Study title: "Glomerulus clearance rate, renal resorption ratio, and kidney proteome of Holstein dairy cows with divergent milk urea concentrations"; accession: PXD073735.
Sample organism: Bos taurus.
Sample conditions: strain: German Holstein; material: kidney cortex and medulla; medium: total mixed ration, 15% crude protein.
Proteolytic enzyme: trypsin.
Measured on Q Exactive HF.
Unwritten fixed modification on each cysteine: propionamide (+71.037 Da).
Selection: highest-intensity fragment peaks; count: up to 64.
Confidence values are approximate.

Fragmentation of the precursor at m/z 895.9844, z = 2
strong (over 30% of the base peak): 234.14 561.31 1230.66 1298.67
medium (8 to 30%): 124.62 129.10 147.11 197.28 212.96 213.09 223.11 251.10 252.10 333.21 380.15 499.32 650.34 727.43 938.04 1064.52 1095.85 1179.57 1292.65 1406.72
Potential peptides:
  KGSLLIDSSTIDPMVSK - good
Calculated monoisotopic mass: 1789.9496 Da; Precursor error: +2.6 ppm; Intensity explained: 63%; Cleavages seen: 7 of 16; Observed mass: 1789.954 Da; Order not shown by the fragments: K1-L5, S8-D12, P13-M14
Matched peaks:
* 147.11 = y1
* 234.14 = y2
* 333.21 = y3
* 561.31 = y5
* 1064.52 = y10
* 1179.57 = y11
* 1292.65 = y12
* 499.32 = b5
* 727.43 = b7
* 1230.66 = b12
* 129.10 = y1-H2O
* 213.09 = internal DP